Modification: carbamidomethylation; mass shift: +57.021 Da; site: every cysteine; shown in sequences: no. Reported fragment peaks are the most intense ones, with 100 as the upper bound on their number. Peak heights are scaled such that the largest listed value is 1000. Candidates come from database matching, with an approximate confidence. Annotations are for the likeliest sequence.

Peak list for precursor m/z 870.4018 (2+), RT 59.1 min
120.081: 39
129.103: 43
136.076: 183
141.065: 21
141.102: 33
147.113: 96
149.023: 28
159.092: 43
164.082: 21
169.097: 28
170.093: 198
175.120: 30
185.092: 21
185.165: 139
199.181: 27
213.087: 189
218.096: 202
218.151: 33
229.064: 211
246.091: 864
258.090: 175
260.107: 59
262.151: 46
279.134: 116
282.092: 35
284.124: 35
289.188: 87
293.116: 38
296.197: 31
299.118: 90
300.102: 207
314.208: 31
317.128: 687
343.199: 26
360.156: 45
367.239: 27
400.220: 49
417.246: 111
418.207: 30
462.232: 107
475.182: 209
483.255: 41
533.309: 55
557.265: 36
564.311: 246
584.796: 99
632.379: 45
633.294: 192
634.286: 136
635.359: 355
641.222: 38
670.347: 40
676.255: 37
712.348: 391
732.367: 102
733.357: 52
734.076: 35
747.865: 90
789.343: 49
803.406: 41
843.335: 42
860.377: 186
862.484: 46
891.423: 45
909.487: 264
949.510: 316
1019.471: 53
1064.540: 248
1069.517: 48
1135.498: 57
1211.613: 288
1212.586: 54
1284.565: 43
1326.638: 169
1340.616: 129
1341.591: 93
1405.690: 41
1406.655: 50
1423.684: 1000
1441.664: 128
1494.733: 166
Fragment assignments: y1 = 147.113; y2 = 218.151; y3 = 289.188; y4 = 417.246; y5 = 564.311; y6 = 635.359; y8 = 862.484; y9 = 949.510; y10 = 1064.540; y11 = 1211.613; y12 = 1326.638; y13 = 1423.684; y13++ = 712.348; y14 = 1494.733; y14++ = 747.865; b2 = 246.091; b3 = 317.128; y1-H2O = 129.103; y4-NH3 = 400.220; y13-H2O = 1405.690; y13-NH3 = 1406.655; b2-NH3 = 229.064; b3-H2O = 299.118; b3-NH3 = 300.102; a2 = 218.096; internal AP-CO = 141.102; internal AP = 169.097; internal PD-CO = 185.092; internal PD = 213.087; internal APD = 284.124; internal PDF = 360.156; internal AFQA = 418.207; internal PDFD = 475.182; internal PDFDSN = 676.255; imm(F) = 120.081
Rank 1: NMAPDFDSNIAFQAAK
Confidence in the match: 0.90
Calculated monoisotopic mass: 1738.7985 Da | Precursor error: -5.4 ppm | Backbone bonds with an ion: 13 of 15 | Precursor neutral mass: 1738.789 Da | Residues whose order the peaks leave open: N1-M2, N9-I10

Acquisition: Digestion enzyme: trypsin. Instrument: Q Exactive (fragmentation by HCD).